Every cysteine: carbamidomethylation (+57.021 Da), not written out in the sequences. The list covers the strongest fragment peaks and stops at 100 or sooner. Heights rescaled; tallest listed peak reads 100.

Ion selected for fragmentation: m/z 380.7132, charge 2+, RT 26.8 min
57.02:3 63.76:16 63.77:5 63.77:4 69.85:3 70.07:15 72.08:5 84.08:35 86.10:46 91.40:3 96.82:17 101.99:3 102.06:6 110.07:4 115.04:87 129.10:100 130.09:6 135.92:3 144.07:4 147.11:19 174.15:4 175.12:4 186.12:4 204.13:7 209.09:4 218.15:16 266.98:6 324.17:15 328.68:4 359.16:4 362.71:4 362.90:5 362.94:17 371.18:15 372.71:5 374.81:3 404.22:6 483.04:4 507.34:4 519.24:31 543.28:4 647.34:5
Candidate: LKDGEAK
Probability: 0.95
Chemical formula: C32H57N9O12
Cleavages seen: 5 of 6
Measured neutral mass: 759.412 Da
Labelled peaks:
m/z 147.11: y(1)
m/z 218.15: y(2)
m/z 404.22: y(4)
m/z 519.24: y(5)
m/z 647.34: y(6)
m/z 324.17: y(6)(2+)
m/z 543.28: b(5)
m/z 129.10: y(1)-18
m/z 130.09: y(1)-17
m/z 84.08: imm K-17
m/z 86.10: imm L/I
m/z 102.06: imm E

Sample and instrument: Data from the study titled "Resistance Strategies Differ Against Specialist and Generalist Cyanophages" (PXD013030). The sample: organism: Synechococcus; treatment: cyanophage infection. Digested with trypsin. The mass spectrometer used was Q Exactive, with HCD as the fragmentation method.